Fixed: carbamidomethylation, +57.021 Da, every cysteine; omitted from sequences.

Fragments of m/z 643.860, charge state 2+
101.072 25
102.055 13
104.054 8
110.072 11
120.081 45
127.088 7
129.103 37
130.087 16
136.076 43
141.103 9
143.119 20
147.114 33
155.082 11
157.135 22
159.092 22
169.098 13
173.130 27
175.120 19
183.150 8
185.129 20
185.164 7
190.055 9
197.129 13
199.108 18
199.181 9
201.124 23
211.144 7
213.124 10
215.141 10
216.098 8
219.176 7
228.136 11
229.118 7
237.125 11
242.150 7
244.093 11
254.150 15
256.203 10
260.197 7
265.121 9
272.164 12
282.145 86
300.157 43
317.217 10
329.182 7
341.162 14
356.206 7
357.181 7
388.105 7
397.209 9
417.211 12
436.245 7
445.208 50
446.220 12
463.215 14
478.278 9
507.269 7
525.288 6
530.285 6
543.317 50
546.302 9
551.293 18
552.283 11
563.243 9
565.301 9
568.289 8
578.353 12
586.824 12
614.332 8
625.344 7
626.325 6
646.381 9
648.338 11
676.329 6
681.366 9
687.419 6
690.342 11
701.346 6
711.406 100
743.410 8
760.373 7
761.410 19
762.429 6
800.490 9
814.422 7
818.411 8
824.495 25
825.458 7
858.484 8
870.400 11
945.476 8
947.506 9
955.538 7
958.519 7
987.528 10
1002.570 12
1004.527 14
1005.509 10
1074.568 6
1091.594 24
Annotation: 147.114 y1 +K | 260.197 y2 +L | 317.217 y3 +G | 543.317 y5 +PE | 711.406 y7 +PA | 356.206 y7^2 | 824.495 y8 +L | 199.108 b2 +[Formyl]-VA | 300.157 b3 +T | 463.215 b4 +Y | 129.103 y1-18 | 130.087 y1-17 | 282.145 b3-18 | 445.208 b4-18 | 272.164 a3 | 397.209 internal-PEGL | 565.301 internal-PAPEGL | 102.055 imm. E | 136.076 imm. Y
Possible sequences:
* [Formyl]-VATYLPAPEGLK	90%
Mods: formylation on the N-terminus | Formula: C60H95N13O18 | Intensity explained: 39% | Backbone bonds with an ion: 8 of 11 | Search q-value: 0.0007 | Order not shown by the fragments: V1-A2, P6-A7, P8-E9

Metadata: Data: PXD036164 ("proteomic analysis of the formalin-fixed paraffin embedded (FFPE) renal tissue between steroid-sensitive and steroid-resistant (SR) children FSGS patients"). Sample species: Homo sapiens. The digestion used trypsin. Fragmentation was carried out by HCD, with Q Exactive HF as the instrument.